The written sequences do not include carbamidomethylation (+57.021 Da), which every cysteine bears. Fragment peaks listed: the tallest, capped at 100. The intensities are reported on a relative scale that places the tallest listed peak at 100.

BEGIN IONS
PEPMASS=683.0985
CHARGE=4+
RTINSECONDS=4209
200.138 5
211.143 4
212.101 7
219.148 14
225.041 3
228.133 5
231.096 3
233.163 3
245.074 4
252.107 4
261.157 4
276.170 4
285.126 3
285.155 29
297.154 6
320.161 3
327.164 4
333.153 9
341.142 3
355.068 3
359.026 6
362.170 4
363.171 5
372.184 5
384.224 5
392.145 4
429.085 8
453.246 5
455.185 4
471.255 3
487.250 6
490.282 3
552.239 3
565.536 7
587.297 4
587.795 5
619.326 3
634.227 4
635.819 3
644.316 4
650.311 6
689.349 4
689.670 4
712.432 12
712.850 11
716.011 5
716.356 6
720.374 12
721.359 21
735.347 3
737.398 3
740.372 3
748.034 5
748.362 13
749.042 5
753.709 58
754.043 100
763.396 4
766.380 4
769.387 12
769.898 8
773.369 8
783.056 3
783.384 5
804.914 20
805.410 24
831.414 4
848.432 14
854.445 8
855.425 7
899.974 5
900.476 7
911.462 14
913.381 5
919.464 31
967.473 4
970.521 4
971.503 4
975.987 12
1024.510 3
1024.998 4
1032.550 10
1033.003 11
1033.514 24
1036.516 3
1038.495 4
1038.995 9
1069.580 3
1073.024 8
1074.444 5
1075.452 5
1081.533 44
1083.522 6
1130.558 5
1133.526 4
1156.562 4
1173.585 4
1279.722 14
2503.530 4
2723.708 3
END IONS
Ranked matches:
1) GVQVSPPNENVAIHNPFRPWWER: 0.99
Modified residues: none | Chemical formula: C125H181N37O33 | Calculated monoisotopic mass: 2728.3623 Da | Explained intensity: 49% | Backbone bonds with an ion: 14 of 22 | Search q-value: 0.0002 | Measured neutral mass: 2728.365 Da
Fragment matches: 773.369 y5, 1173.585 y8, 587.297 y8^2+, 644.316 y9^2+, 712.850 y10^2+, 769.387 y11^2+, 804.914 y12^2+, 854.445 y13^2+, 911.462 y14^2+, 975.987 y15^2+, 1033.003 y16^2+, 1081.533 y17^2+, 721.359 y17^3+, 753.709 y18^3+, 285.155 b3, 384.224 b4, 471.255 b5, 1156.562 y8-NH3, 967.473 y15-NH3^2+, 1073.024 y17-NH3^2+, 453.246 b5-H2O, 341.142 internal PNE, 455.185 internal PNEN, 552.239 internal PPNEN, 587.795 y8^2+ isotope, 754.043 y18^3+ isotope, 805.410 y12^2+ isotope

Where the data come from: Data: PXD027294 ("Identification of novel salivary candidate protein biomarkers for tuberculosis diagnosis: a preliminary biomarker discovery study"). Material from Homo sapiens was analysed. Sample details: material: saliva. The digestion used trypsin. Spectra were acquired by HCD fragmentation; the instrument was Q Exactive.